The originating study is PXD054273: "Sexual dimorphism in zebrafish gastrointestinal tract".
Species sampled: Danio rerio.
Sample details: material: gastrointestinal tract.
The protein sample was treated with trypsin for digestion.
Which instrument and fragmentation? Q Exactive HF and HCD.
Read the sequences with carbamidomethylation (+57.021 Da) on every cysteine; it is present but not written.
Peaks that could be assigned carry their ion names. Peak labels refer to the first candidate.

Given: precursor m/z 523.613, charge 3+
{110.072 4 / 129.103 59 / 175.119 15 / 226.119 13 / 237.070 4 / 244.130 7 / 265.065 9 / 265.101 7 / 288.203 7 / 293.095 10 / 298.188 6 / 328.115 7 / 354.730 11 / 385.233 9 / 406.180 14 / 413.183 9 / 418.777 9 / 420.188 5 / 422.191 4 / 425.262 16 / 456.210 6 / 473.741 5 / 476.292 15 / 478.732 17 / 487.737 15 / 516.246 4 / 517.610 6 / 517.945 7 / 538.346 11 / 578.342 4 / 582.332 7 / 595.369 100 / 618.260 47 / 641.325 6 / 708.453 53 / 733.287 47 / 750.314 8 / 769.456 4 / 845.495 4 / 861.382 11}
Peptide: unassigned